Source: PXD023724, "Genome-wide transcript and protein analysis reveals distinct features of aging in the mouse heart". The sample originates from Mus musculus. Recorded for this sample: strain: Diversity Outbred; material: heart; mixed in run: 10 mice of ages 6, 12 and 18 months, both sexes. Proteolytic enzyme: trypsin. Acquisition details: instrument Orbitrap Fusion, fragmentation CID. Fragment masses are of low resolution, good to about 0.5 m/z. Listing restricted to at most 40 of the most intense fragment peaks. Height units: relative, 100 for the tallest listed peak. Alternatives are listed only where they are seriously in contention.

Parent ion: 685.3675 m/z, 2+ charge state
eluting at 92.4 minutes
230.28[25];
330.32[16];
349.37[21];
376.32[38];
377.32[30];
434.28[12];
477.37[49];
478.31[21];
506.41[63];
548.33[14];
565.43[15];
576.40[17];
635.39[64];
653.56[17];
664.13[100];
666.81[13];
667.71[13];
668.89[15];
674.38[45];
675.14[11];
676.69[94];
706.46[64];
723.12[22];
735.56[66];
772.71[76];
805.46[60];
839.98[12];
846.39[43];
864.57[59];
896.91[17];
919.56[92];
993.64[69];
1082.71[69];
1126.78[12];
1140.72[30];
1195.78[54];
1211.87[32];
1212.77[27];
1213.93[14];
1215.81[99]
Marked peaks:
565.43  y4
735.56  y6
864.57  y7
993.64  y8
377.32  b1
506.41  b2
635.39  b3
706.46  b4
805.46  b5
919.56  b6
1082.71  b7
1195.78  b8
434.28  y3-NH3
548.33  y4-NH3
349.37  a1
676.69  prec-H2O++
First choice: (+229.16)-FEEAVNYLR
Confidence: very strong
Formula: C60[13C]4H97N14[15N]O18
Theoretical neutral mass: 1368.7241 Da
Share of listed intensity explained: 53%
Cleavages seen: 8 of 8
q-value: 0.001
Neutral mass: 1368.720 Da
Specificity: one end was not made by the enzyme
Order not shown by the fragments: none